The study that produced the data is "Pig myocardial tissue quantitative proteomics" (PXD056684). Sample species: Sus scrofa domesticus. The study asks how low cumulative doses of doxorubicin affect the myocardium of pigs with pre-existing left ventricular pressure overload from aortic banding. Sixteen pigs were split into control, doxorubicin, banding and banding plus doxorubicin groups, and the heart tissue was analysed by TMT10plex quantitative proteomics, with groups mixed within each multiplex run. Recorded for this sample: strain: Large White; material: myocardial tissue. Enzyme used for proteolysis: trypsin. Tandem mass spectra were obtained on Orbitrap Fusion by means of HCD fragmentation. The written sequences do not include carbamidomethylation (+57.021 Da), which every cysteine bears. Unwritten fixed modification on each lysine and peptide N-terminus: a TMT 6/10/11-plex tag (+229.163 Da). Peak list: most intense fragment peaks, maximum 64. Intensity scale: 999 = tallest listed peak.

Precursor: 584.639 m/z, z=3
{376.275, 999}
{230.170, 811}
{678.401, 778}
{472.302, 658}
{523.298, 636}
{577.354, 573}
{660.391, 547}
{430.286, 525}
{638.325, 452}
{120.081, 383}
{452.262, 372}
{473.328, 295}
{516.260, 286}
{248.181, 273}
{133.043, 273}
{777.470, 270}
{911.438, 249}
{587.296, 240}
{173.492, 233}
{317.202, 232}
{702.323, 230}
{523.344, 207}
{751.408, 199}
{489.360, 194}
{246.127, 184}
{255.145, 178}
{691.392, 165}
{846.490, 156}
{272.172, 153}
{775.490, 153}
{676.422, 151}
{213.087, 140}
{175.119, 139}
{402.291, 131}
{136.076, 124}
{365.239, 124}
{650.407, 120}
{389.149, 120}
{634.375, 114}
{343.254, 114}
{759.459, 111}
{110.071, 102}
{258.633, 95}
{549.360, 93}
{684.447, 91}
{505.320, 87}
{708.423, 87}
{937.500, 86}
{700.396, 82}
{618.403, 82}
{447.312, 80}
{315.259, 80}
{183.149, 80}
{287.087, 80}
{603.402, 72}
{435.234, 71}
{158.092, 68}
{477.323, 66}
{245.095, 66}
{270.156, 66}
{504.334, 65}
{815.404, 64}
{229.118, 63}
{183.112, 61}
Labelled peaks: 175.119 (y1), 272.172 (y2), 516.260 (y4), 258.633 (y4 2+), 587.296 (y5), 702.323 (y6), 815.404 (y7), 317.202 (b1), 430.286 (b2), 577.354 (b3), 678.401 (b4), 777.470 (b5), 937.500 (b6), 158.092 (y1-NH3), 255.145 (y2-NH3), 452.262 (y4-CH4SO), 523.298 (y5-CH4SO), 638.325 (y6-CH4SO), 751.408 (y7-CH4SO), 911.438 (y8-CH4SO), 660.391 (b4-H2O), 759.459 (b5-H2O), 402.291 (a2), 549.360 (a3), 650.407 (a4), 389.149 (internal CLD), 120.081 (Imm-F), 133.043 (Imm-C(cam)), 230.170 (cleaved tag)
Candidates, best first:
  SIFTVCLDAPM[Oxidation]PR, 99%
Mods: oxidation on M11
Matched intensity: 60%
Cleavages seen: 11 of 12
Residues the ladder does not order: P10-M11